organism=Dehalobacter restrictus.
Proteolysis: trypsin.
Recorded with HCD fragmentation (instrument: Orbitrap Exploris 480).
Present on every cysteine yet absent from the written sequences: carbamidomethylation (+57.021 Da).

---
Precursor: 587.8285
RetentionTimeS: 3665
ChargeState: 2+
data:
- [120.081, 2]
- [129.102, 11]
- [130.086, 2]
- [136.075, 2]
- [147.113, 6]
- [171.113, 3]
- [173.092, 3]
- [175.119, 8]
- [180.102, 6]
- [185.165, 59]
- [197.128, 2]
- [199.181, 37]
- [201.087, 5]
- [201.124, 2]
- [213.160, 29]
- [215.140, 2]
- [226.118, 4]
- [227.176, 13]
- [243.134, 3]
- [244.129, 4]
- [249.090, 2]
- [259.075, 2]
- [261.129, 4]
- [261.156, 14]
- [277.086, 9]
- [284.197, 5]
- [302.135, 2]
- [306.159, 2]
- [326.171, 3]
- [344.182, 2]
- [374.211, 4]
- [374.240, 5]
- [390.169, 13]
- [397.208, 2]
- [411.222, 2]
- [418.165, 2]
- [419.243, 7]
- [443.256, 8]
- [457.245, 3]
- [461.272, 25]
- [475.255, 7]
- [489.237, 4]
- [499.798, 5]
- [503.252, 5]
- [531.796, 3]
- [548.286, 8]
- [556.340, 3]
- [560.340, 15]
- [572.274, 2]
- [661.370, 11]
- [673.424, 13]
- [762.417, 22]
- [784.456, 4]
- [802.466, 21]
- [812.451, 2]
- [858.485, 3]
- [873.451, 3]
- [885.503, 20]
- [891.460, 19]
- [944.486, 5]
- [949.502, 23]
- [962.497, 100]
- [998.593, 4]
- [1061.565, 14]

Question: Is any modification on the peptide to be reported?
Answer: Negative.

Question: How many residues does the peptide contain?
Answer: Length: 10 residues.

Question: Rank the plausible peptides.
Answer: IVAETLELMR, probability 0.99

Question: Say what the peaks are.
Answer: 175.12 -> y(1), 306.16 -> y(2), 419.24 -> y(3), 548.29 -> y(4), 661.37 -> y(5), 762.42 -> y(6), 891.46 -> y(7), 962.50 -> y(8), 1061.57 -> y(9), 213.16 -> b(2), 284.20 -> b(3), 873.45 -> y(7)-18, 944.49 -> y(8)-18, 185.17 -> a(2), 171.11 -> int(VA), 173.09 -> int(AE-28), 197.13 -> int(TL-18), 201.09 -> int(AE), 215.14 -> int(TL), 243.13 -> int(LE), 302.14 -> int(AET), 326.17 -> int(ETL-18), 344.18 -> int(ETL)
Probably mixed in: LLM[Oxidation]ELVSLNK (2+), giving 147.11 -> y(1), 227.18 -> b(2), 261.16 -> y(2), 374.21 -> b(3), 374.24 -> y(3), 461.27 -> y(4), 503.25 -> b(4), 560.34 -> y(5), 673.42 -> y(6), 802.47 -> y(7), 949.50 -> y(8)